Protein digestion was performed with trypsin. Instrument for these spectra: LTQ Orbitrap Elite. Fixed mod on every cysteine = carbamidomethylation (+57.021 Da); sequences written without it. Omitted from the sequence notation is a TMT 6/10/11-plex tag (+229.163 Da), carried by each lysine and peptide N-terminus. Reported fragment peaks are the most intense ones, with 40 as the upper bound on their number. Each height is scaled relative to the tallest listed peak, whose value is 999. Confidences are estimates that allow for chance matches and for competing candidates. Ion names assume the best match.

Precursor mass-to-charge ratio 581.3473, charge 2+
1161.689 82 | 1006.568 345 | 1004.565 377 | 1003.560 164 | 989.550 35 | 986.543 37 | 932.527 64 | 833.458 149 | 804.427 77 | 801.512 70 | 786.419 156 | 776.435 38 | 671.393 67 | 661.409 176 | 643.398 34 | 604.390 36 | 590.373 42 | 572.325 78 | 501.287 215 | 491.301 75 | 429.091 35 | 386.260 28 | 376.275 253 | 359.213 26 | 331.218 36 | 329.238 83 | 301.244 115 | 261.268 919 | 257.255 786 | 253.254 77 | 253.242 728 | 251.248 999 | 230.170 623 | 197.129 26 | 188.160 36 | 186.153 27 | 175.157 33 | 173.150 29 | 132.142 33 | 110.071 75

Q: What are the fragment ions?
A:
mz,ion
376.275,y1
491.301,y2
590.373,y3
661.409,y4
776.435,y5
833.458,y6
329.238,b1
386.260,b2
501.287,b3
572.325,b4
671.393,b5
786.419,b6
643.398,y4-H2O
301.244,a1
1161.689,prec
230.170,cleaved tag

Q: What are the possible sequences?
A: VGDAVDK
Estimated confidence: confident, 99%

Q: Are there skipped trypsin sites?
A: Zero missed sites.

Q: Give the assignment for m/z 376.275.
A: The m/z 376.275 peak is y1, meaning the last residue (K), charge 1+.

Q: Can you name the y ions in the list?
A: y1, y2, y3, y4, y5 and y6.

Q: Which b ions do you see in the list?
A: b1, b2, b3, b4, b5 and b6.